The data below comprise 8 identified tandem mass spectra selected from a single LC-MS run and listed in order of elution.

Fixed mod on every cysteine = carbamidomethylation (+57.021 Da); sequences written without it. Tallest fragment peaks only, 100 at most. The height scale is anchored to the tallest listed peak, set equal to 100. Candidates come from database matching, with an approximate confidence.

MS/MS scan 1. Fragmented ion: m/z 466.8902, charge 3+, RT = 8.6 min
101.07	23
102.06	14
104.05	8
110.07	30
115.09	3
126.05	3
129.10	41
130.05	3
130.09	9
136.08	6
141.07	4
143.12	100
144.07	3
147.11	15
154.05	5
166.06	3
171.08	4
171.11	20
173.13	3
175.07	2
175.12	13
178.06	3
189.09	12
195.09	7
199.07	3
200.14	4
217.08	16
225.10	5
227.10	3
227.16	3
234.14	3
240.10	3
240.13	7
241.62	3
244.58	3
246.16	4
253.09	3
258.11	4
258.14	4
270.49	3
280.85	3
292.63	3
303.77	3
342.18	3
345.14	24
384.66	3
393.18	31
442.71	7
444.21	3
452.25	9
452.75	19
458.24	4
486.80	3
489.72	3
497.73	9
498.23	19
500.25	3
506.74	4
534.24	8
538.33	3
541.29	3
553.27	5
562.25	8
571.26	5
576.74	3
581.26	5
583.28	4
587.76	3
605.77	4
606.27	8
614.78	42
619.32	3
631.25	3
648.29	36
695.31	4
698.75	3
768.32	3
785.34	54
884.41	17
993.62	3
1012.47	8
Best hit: AVSEQVHNCQAR (prob. 0.99)
Share of listed intensity explained: 66%
Protein match: Uncharacterized protein LOC116288302 (LOC116288302, A0A6P8HED8)
Residues: 55-66
Labelled peaks: 175.12 y1 | 246.16 y2 | 534.24 y4 | 648.29 y5 | 785.34 y6 | 393.18 y6²⁺ | 884.41 y7 | 442.71 y7²⁺ | 1012.47 y8 | 506.74 y8²⁺ | 571.26 y9²⁺ | 614.78 y10²⁺ | 171.11 b2 | 258.14 b3 | 768.32 y6-NH3 | 384.66 y6-NH3²⁺ | 562.25 y9-H2O²⁺ | 605.77 y10-H2O²⁺ | 606.27 y10-NH3²⁺ | 240.13 b3-H2O | 143.12 a2 | 189.09 int. SE-CO | 199.07 int. SE-H2O | 217.08 int. SE | 240.10 int. EQ-H2O | 258.11 int. EQ | 345.14 int. SEQ | 444.21 int. VSEQ | 101.07 imm Q | 102.06 imm E | 110.07 imm H

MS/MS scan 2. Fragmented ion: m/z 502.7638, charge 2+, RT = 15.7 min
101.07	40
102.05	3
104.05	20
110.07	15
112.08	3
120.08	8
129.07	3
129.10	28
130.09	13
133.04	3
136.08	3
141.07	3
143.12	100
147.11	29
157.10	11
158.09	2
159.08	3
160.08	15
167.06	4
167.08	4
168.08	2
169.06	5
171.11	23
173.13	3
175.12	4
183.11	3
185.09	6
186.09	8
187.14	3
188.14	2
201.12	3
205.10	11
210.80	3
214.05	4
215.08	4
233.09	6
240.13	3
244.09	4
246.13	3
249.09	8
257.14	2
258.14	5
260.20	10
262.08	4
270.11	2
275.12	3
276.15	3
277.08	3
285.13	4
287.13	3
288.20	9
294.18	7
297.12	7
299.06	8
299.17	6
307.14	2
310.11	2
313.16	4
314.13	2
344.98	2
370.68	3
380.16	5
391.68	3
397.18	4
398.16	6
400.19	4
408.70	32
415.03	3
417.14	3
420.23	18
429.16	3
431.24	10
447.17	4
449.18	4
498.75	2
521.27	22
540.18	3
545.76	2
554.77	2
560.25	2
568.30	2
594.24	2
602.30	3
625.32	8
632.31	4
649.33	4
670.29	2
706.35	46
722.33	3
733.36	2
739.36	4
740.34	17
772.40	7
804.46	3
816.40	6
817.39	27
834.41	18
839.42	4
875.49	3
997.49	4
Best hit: GIQGQTCIK (prob. 0.99)
Share of listed intensity explained: 55%
Protein match: Metalloendopeptidase (LOC116308604, A0A6P8JEU5)
Residues: 294-302
Labelled peaks: 147.11 y1 | 260.20 y2 | 420.23 y3 | 521.27 y4 | 649.33 y5 | 706.35 y6 | 834.41 y7 | 171.11 b2 | 299.17 b3 | 129.10 y1-H2O | 130.09 y1-NH3 | 632.31 y5-NH3 | 816.40 y7-H2O | 817.39 y7-NH3 | 408.70 y7-H2O²⁺ | 143.12 a2 | 158.09 int. QG-CO | 186.09 int. QG | 262.08 int. TC | 287.13 int. GQT | 447.17 int. GQTC | 101.07 imm Q | 133.04 imm C(cam)
Further peaks fit a co-eluting peptide: M[Oxidation]TMEGTVNGHHFK [z=3] - 249.09 b2 | 294.18 y2 | 431.24 y3 | 568.30 y4 | 625.32 y5 | 739.36 y6

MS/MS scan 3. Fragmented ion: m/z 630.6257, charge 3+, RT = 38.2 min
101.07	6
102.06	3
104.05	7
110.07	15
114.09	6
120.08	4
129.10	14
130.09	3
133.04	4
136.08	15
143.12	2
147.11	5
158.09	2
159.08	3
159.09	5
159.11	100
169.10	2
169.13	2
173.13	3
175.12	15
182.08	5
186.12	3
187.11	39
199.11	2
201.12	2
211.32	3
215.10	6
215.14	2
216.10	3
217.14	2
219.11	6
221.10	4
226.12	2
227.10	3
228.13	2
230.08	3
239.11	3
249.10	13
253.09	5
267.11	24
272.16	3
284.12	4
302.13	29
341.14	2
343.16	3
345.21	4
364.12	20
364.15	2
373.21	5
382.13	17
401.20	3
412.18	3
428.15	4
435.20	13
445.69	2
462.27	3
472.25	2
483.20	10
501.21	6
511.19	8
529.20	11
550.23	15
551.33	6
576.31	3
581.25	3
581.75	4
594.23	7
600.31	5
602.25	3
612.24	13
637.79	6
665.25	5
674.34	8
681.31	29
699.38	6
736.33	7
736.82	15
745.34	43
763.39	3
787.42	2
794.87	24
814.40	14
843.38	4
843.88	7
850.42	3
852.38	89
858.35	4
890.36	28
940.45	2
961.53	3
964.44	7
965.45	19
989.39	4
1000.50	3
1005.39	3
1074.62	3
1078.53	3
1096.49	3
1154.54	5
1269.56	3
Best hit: SVDVQSLRDPQDDMER (prob. 0.99)
Share of listed intensity explained: 62%
Protein match: Cytochrome b-c1 complex subunit Rieske, mitochondrial (LOC116300614, A0A6P8IF78)
Residues: 185-200
Labelled peaks: 175.12 y1 | 435.20 y3 | 550.23 y4 | 665.25 y5 | 890.36 y7 | 445.69 y7²⁺ | 1005.39 y8 | 581.25 y9²⁺ | 637.79 y10²⁺ | 681.31 y11²⁺ | 745.34 y12²⁺ | 794.87 y13²⁺ | 852.38 y14²⁺ | 187.11 b2 | 302.13 b3 | 401.20 b4 | 1000.50 b9 | 158.09 y1-NH3 | 267.11 y4-NH3²⁺ | 736.33 y12-H2O²⁺ | 736.82 y12-NH3²⁺ | 843.38 y14-H2O²⁺ | 843.88 y14-NH3²⁺ | 169.10 b2-H2O | 284.12 b3-H2O | 159.11 a2 | 373.21 a4 | 173.13 int. SL-CO | 201.12 int. SL | 215.10 int. VD | 216.10 int. QS | 226.12 int. PQ | 228.13 int. VQ | 341.14 int. DPQ | 343.16 int. DVQ | 472.25 int. SLRD | 101.07 imm Q | 102.06 imm E | 104.05 imm M | 581.75 y9²⁺ isotope

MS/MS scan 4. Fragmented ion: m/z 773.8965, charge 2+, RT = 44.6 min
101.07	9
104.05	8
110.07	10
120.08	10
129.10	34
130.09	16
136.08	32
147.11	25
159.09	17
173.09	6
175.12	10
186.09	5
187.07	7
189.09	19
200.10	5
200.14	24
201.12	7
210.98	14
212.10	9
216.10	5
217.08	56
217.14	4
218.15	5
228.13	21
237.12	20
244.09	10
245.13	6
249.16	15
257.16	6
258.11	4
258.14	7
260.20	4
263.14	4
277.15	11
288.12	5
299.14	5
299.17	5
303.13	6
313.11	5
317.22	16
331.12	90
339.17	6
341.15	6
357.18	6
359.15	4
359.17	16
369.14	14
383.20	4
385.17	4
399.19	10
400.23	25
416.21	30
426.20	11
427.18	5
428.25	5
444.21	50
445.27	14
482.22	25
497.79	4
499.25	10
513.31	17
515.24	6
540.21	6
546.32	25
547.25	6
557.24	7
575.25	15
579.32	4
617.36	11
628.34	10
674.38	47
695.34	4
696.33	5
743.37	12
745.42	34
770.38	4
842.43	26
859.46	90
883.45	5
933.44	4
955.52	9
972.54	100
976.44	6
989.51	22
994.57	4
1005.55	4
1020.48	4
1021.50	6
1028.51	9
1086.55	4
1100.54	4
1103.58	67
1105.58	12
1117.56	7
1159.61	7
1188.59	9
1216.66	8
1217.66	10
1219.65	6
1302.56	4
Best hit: SENLMINAGATQGLK (prob. 0.99)
Share of listed intensity explained: 67%
Protein match: Uncharacterized protein YER152C-like (LOC116300198, A0A6P8IBV4)
Residues: 78-92
Labelled peaks: 147.11 y1 | 260.20 y2 | 317.22 y3 | 445.27 y4 | 546.32 y5 | 617.36 y6 | 674.38 y7 | 745.42 y8 | 859.46 y9 | 972.54 y10 | 1103.58 y11 | 1216.66 y12 | 217.08 b2 | 331.12 b3 | 444.21 b4 | 575.25 b5 | 129.10 y1-H2O | 130.09 y1-NH3 | 428.25 y4-NH3 | 842.43 y9-NH3 | 955.52 y10-NH3 | 313.11 b3-H2O | 426.20 b4-H2O | 427.18 b4-NH3 | 557.24 b5-H2O | 189.09 a2 | 303.13 a3 | 416.21 a4 | 547.25 a5 | 173.09 int. AT | 186.09 int. NA | 200.10 int. AGA | 200.14 int. NL-CO | 216.10 int. EN-CO | 217.14 int. LM-CO | 228.13 int. NL | 244.09 int. EN | 245.13 int. LM | 299.17 int. INA | 339.17 int. ENL-H2O | 357.18 int. ENL | 359.17 int. NLM | 101.07 imm Q | 104.05 imm M | 1217.66 y12 isotope

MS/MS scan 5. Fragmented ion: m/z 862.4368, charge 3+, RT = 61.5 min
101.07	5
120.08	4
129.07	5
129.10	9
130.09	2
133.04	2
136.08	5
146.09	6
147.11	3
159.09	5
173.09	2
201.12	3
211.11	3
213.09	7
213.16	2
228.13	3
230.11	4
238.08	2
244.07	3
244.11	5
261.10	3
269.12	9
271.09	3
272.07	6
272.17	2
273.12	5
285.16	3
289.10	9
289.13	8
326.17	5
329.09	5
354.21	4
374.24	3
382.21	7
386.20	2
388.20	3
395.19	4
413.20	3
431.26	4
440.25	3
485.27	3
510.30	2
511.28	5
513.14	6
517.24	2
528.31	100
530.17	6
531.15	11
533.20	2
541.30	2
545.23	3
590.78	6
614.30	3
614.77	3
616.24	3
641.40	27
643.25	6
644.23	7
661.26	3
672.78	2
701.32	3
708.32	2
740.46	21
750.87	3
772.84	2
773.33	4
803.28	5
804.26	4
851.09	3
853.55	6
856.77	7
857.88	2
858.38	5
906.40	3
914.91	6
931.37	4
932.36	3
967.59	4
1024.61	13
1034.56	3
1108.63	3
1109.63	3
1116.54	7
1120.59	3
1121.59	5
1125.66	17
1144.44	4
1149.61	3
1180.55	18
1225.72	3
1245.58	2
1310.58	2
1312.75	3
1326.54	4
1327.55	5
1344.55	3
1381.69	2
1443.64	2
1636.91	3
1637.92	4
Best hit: QCGSDICKPDLSVTGNLVIPGNLK (prob. 0.99)
Share of listed intensity explained: 71%
Protein match: Integrin alpha-9-like isoform X1 (LOC116307695, A0A6P8J1S0)
Residues: 629-652
Labelled peaks: 147.11 y1 | 374.24 y3 | 431.26 y4 | 528.31 y5 | 641.40 y6 | 740.46 y7 | 853.55 y8 | 967.59 y9 | 1024.61 y10 | 1125.66 y11 | 1636.91 y16 | 1120.59 y21²⁺ | 289.10 b2 | 661.26 b6 | 129.10 y1-H2O | 130.09 y1-NH3 | 511.28 y5-NH3 | 1108.63 y11-NH3 | 271.09 b2-H2O | 272.07 b2-NH3 | 329.09 b3-NH3 | 530.17 b5-H2O | 531.15 b5-NH3 | 643.25 b6-H2O | 644.23 b6-NH3 | 803.28 b7-H2O | 804.26 b7-NH3 | 931.37 b8-H2O | 932.36 b8-NH3 | 1144.44 b10-NH3 | 1344.55 b12-NH3 | 672.78 b12-NH3²⁺ | 772.84 b14-NH3²⁺ | 857.88 b16-H2O²⁺ | 858.38 b16-NH3²⁺ | 914.91 b17-NH3²⁺ | 101.07 a1 | 261.10 a2 | 856.77 precursor-NH3³⁺ | 201.12 int. LS | 213.09 int. PD | 213.16 int. LV | 228.13 int. NL | 269.12 int. PGN | 273.12 int. TGN | 285.16 int. GNL | 289.13 int. CK | 326.17 int. PDL | 382.21 int. IPGN | 386.20 int. TGNL | 413.20 int. PDLS | 517.24 int. DICK | 133.04 imm C(cam) | 773.33 b14-NH3²⁺ isotope | 1109.63 y11-NH3 isotope | 1637.92 y16 isotope

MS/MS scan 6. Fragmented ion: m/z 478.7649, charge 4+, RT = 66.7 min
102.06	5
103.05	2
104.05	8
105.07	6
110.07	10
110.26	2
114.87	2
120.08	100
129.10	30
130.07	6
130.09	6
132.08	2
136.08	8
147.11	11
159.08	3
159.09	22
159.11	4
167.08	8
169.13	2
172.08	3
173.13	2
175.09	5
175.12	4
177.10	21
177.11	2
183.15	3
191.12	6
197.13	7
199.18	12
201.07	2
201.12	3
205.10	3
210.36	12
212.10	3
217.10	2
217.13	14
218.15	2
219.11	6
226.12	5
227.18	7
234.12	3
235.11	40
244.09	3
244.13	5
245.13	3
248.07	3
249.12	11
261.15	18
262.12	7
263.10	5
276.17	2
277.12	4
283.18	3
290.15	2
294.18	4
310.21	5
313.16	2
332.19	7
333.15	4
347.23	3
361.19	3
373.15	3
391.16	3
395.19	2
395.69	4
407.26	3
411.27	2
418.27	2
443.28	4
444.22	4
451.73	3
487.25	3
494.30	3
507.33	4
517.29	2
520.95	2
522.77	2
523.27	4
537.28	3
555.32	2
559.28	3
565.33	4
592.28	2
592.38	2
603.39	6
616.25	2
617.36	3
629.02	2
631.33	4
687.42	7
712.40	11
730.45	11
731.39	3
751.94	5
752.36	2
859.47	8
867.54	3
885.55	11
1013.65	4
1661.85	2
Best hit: DFFENFVKPGKPVLFK (prob. 0.99)
Share of listed intensity explained: 42%
Protein match: Bifunctional peptidase and arginyl-hydroxylase JMJD5-like (LOC116303650, A0A6P8IQA0)
Residues: 49-64
Labelled peaks: 147.11 y1 | 294.18 y2 | 407.26 y3 | 603.39 y5 | 885.55 y8 | 443.28 y8²⁺ | 1013.65 y9 | 507.33 y9²⁺ | 687.42 y12²⁺ | 751.94 y13²⁺ | 263.10 b2 | 129.10 y1-H2O | 130.09 y1-NH3 | 276.17 y2-H2O | 235.11 a2 | 283.18 int. KPG | 310.21 int. PVL | 361.19 int. NFV | 373.15 int. FEN-H2O | 391.16 int. FEN | 411.27 int. KPGK | 592.38 int. PGKPVL | 102.06 imm E | 120.08 imm F

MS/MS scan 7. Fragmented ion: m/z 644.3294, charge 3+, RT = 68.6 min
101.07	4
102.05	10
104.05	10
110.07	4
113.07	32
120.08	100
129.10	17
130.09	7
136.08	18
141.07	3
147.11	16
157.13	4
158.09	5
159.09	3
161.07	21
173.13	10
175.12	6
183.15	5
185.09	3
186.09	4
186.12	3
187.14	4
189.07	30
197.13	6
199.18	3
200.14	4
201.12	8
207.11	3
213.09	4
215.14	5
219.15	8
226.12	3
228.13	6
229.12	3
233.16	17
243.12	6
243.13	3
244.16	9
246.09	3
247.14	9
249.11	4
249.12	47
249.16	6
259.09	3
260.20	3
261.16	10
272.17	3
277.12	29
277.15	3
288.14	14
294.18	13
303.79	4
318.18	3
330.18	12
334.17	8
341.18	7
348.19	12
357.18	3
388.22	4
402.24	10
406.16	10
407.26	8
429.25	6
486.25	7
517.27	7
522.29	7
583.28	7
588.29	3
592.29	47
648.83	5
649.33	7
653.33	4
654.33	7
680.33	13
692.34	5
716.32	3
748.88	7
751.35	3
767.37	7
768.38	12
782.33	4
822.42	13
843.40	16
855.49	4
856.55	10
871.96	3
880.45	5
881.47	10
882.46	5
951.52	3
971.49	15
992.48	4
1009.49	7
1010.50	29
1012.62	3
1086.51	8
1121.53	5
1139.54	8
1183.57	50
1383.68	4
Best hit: GMVFLSIPDKYYDNLR (prob. 0.99)
Share of listed intensity explained: 54%
Protein match: 4-hydroxyphenylpyruvate dioxygenase (LOC116288807, A0A6P8H8F0)
Residues: 960-975
Labelled peaks: 175.12 y1 | 402.24 y3 | 517.27 y4 | 680.33 y5 | 843.40 y6 | 971.49 y7 | 486.25 y7²⁺ | 1086.51 y8 | 1183.57 y9 | 592.29 y9²⁺ | 648.83 y10²⁺ | 1383.68 y11 | 692.34 y11²⁺ | 748.88 y12²⁺ | 822.42 y13²⁺ | 871.96 y14²⁺ | 189.07 b2 | 288.14 b3 | 158.09 y1-NH3 | 583.28 y9-H2O²⁺ | 161.07 a2 | 173.13 int. LS-CO | 185.09 int. PD-CO | 200.14 int. NL-CO | 201.12 int. LS | 213.09 int. PD | 219.15 int. VF-CO | 228.13 int. NL | 233.16 int. FL-CO | 247.14 int. VF | 261.16 int. FL | 330.18 int. FLS-H2O | 341.18 int. PDK | 348.19 int. FLS | 782.33 int. PDKYYD | 104.05 imm M | 120.08 imm F | 136.08 imm Y | 649.33 y10²⁺ isotope
Further peaks fit a co-eluting peptide: FEELNMDLFK [z=2] - 147.11 y1 | 277.12 b2 | 294.18 y2 | 406.16 b3 | 407.26 y3 | 522.29 y4 | 653.33 y5 | 767.37 y6 | 1009.49 y8

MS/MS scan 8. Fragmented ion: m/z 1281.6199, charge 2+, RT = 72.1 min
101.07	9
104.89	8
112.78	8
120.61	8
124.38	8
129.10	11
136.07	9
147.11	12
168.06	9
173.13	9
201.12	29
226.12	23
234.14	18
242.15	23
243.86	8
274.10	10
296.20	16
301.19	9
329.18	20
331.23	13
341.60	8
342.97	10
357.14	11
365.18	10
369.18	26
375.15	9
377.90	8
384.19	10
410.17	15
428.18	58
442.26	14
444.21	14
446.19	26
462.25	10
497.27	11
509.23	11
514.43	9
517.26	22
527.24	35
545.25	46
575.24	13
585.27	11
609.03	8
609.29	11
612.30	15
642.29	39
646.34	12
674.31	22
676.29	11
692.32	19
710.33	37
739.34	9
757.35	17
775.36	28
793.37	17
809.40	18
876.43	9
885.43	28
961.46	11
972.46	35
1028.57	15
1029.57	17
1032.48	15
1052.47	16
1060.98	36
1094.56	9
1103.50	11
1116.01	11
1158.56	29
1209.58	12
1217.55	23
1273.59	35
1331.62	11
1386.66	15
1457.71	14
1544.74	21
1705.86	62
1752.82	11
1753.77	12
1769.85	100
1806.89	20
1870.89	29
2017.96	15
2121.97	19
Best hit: LSIQPGVDGSDYINANYIGGYMSK (prob. 0.90)
Share of listed intensity explained: 20%
Protein match: Receptor-type tyrosine-protein phosphatase delta-like (LOC116287937, A0A6P8H289)
Residues: 778-801
Labelled peaks: 147.11 y1 | 234.14 y2 | 365.18 y3 | 585.27 y5 | 642.29 y6 | 1032.48 y9 | 1103.50 y10 | 1217.55 y11 | 1060.98 y20²⁺ | 201.12 b2 | 442.26 b4 | 129.10 y1-H2O | 1052.47 y20-NH3²⁺ | 1116.01 y21-H2O²⁺ | 296.20 b3-H2O | 2017.96 b20-NH3 | 173.13 a2 | 101.07 imm Q | 136.07 imm Y

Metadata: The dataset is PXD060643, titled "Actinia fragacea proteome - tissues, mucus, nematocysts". The material is from Actinia fragacea. Recorded for this sample: material: nematocysts; extract: SDT buffer protein extract, trypsin digest. The protein sample was treated with trypsin for digestion. Instrument | Q Exactive HF.